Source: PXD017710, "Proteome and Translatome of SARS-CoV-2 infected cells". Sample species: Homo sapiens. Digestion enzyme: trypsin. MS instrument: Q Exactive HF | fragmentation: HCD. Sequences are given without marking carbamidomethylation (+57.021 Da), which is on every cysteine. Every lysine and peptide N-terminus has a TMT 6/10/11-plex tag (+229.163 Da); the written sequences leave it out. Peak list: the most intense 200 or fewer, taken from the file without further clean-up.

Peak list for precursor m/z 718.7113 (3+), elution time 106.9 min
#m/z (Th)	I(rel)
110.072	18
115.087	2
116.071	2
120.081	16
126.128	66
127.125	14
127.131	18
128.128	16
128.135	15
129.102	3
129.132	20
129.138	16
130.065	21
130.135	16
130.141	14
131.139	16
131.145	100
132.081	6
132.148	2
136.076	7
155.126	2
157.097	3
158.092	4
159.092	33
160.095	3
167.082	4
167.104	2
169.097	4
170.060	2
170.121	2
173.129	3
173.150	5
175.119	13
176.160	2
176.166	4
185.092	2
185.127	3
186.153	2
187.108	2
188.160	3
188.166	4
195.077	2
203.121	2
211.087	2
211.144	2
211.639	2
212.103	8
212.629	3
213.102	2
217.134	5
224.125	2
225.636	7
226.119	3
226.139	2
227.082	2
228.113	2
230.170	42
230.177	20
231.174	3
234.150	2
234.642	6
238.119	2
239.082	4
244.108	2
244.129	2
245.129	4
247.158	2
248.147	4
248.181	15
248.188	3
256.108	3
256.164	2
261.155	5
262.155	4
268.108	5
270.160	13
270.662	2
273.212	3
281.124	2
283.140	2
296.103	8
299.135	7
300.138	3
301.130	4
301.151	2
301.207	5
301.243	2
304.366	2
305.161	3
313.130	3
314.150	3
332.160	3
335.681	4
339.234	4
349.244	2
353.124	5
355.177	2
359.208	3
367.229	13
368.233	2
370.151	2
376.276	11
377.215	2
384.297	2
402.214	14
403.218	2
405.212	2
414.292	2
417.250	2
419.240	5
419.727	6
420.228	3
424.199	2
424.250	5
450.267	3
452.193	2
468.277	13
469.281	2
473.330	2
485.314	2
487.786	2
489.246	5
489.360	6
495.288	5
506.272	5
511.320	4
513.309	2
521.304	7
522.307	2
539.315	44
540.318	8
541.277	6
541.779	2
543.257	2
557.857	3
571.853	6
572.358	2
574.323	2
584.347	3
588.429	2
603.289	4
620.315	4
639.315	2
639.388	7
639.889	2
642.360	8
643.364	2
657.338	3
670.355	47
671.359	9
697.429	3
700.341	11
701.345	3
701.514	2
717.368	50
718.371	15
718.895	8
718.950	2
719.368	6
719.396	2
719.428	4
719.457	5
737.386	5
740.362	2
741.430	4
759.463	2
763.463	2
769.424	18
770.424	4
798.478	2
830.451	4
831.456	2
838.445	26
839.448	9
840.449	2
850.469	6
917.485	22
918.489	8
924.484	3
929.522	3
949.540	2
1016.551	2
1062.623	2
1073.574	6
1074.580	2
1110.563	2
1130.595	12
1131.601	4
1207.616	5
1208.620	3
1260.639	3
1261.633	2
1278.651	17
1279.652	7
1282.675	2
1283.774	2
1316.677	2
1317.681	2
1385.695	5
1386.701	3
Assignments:
- 131.145: reporter
- 126.128: reporter
- 670.355: b4
- 539.315: b3
- 230.170: tag ion
- 159.092: immonium W
- 838.445: b6
- 917.485: y8
- 129.132: reporter
- 110.072: immonium H
- 127.131: reporter
- 769.424: b5
- 131.139: reporter
- 130.135: reporter
- 129.138: reporter
- 120.081: immonium F
- 128.128: reporter
- 128.135: reporter
- 127.125: reporter
- 402.214: y3-NH3
- 130.141: reporter
- 175.119: y1
- 367.229: b1
- 270.160: b3++
- 468.277: b2
- 1130.595: y11
- 700.341: y6-NH3
- 671.359: b4 isotope
- 839.448: b6 isotope
- 918.489: y8 isotope
- 642.360: a4
- 212.103: internal-PN
- 540.318: b3 isotope
- 521.304: b3-H2O
- 299.135: internal-PNS
- 225.636: b2-H2O++
- 234.642: b2++
- 541.277: b8++
- 1073.574: y10
- 419.727: b6++
- 1385.695: y13
- 261.155: b3-H2O++
- 506.272: y4
- 419.240: y3
- 489.246: y4-NH3
- 1131.601: y11 isotope
- 245.129: y4-NH3++
- 620.315: y5
- 169.097: internal-VS(-h2o)
- 830.451: y7
- 511.320: a3
- 335.681: b4++
- 301.130: internal-WGG
- 339.234: a1
- 741.430: a5
- 770.424: b5 isotope
- 167.082: internal-SP-H2O
- 158.092: y1-NH3
- 603.289: y5-NH3
- 157.097: internal-GV
- 300.138: internal-MVS(-h2o)
- 314.150: internal-SPF-H2O
- 305.161: y2-NH3
- 129.102: internal-GV-CO
- 450.267: b2-H2O
- 160.095: immonium W isotope
- 701.345: y6-NH3 isotope
- 420.228: b6++ isotope
- 256.108: internal-S(-h2o)W
- 1386.701: y13 isotope
- 226.119: internal-GVS-H2O
- 231.174: tag ion isotope
- 313.130: internal-S(-h2o)WG
- 332.160: internal-SPF
- 132.148: reporter isotope
- 226.139: b2-H2O++ isotope
- 643.364: a4 isotope
- 355.177: internal-VS(-h2o)W
- 831.456: y7 isotope
- 1074.580: y10 isotope
- 403.218: y3-NH3 isotope
- 187.108: internal-VS
- 270.662: b3++ isotope
- 1316.677: y12
- 368.233: b1 isotope
- 370.151: internal-S(-h2o)WGG
- 244.129: internal-GVS
- 469.281: b2 isotope
- 541.779: b8++ isotope
- 522.307: b3-H2O isotope
- 1016.551: y9
- 244.108: internal-WG
- 228.113: internal-S(-h2o)W-CO
- 185.092: internal-SP
- 281.124: internal-PNS-H2O
- 211.144: internal-IP
- 1317.681: y12 isotope
- 543.257: internal-PNSPF
- 840.449: b6 2nd isotope
- 301.151: internal-GGVS
Leading candidate: HTAMVS(-h2o)WGGVSIPNSPFR
Posterior probability: 90%
Modifications: dehydration on S6
Monoisotopic mass: 2153.1043 Da
Explained intensity: 69%
Bonds covered: 15 of 17
Protein: Filamin-A (FLNA, P21333)
Neutral mass: 2153.112 Da
Order not fixed by the main ion series: I12-P13, P16-F17